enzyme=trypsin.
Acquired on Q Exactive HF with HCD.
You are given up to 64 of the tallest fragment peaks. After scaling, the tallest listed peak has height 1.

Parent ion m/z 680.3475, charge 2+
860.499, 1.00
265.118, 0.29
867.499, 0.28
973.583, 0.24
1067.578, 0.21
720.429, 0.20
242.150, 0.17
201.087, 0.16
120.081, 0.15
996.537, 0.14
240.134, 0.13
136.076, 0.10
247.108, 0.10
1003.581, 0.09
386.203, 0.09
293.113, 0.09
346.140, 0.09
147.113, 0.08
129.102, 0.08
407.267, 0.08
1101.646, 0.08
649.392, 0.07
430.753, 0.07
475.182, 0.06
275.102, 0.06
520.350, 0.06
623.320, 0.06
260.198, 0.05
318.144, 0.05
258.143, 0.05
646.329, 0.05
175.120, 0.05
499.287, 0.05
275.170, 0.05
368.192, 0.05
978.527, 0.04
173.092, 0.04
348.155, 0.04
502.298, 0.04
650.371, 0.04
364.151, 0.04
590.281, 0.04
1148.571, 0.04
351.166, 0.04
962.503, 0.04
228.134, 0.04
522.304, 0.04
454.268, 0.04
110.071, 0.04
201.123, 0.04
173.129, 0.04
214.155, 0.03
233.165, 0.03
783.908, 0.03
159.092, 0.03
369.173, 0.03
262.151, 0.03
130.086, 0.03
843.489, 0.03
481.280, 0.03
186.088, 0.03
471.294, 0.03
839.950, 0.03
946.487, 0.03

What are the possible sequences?
EYAEFAELFLK
Confidence: firm, 99%

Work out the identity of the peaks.
mz,ion
120.081,F immonium
129.102,y1-H2O
130.086,y1-NH3
136.076,Y immonium
147.113,y1
260.198,y2
265.118,a2
275.102,b2-H2O
293.113,b2
346.140,b3-H2O
348.155,internal AEF
364.151,b3
407.267,y3
475.182,b4-H2O
520.350,y4
649.392,y5
720.429,y6
867.499,y7
978.527,y8-H2O
996.537,y8
1067.578,y9
Apparently also in the isolation window: GSLQLPLQFLSR, 2+, precursor 679.89. Ions: y1 175.120, b3 258.143, y2 262.151, b4 386.203, b5 499.287, y4 522.304, y7 860.499, y8 973.583, y9 1101.646